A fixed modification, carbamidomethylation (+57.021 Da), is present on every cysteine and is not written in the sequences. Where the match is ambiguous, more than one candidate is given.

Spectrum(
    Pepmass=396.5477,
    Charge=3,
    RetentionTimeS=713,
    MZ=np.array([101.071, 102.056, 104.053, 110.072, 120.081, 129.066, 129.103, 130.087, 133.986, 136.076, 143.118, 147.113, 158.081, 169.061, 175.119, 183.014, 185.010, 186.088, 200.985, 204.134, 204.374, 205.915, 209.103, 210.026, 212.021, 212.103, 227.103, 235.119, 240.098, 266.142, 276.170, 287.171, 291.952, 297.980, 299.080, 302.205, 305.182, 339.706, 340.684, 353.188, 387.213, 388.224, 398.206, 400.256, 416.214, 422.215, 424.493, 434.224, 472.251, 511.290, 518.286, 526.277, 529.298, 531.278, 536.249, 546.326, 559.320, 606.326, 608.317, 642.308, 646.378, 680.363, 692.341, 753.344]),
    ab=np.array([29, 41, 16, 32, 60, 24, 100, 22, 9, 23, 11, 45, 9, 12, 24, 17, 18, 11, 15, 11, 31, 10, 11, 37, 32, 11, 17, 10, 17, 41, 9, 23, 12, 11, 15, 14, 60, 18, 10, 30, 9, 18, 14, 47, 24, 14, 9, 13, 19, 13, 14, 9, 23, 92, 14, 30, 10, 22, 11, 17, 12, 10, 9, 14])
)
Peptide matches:
#1 KSALEQPETGK: high
Elemental formula: C50H86N14O19; Calculated monoisotopic mass: 1186.6194 Da; Precursor mass error: +1.6 ppm; Bond coverage: 8 of 10; Protein: Zinc finger CCCH domain-containing protein 4 (ZC3H4, Q9UPT8); Organism: Homo sapiens; Neutral mass: 1186.621 Da; Order not fixed by the main ion series: K1-A3
Fragment annotation: immonium Q at 101.07, immonium E at 102.06, y1-H2O at 129.10, y1-NH3 at 130.09, y1 at 147.11, y2 at 204.13, y4-NH3^2 at 209.10, y5^2 at 266.14, b3 at 287.17, y3 at 305.18, b4 at 400.26, y4-H2O at 416.21, y4 at 434.22, b5-H2O at 511.29, b5 at 529.30, y5 at 531.28, y6-NH3 at 642.31

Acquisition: Sample from Homo sapiens. Recorded for this sample: strain: NB4; material: cells; extract: neutravidin pulldown of biotinylated proteins; method: BioID, label-free DDA, Q Exactive HF-X. The proteins were cleaved with trypsin. Precursors were fragmented using HCD.